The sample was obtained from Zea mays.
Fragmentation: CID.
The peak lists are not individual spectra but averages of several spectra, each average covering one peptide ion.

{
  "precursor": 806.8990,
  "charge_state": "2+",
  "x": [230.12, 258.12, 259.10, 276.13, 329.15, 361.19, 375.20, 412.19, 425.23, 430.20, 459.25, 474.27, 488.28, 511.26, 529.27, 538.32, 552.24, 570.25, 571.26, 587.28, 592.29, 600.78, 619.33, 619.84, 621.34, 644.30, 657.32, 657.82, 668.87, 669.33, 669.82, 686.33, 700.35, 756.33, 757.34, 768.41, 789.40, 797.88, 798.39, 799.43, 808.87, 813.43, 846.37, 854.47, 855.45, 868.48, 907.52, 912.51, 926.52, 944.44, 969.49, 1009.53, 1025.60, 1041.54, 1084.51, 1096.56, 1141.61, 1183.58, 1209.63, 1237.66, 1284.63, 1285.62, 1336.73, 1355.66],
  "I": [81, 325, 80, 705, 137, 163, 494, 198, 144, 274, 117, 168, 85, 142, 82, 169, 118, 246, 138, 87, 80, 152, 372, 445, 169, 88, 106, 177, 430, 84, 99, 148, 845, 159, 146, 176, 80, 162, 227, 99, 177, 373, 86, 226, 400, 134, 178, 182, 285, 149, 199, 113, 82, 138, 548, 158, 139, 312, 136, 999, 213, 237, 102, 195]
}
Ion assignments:
a2+	230.12
b2+	258.12
b3+	329.15
y2+	361.19
b4-H2O+	412.19
b4+	430.20
y3+	474.27
b5-H2O+	511.26
b5+	529.27
y9++	592.29
y4+	621.34
b6+	644.30
y11-H2O++	669.33
y11-NH3++	669.82
y5+	768.41
p-H2O++	797.88
p-NH3++	798.39
y6+	855.45
y7+	969.49
y8+	1084.51
y9+	1183.58
y10+	1284.63
y10+ iso1	1285.62
y11+	1355.66
Match: AWATVDNSFFIWR (0.99)
Mods: none | Calculated mass: 1611.7834 Da | Residues whose order the peaks leave open: A1-W2, W12-R13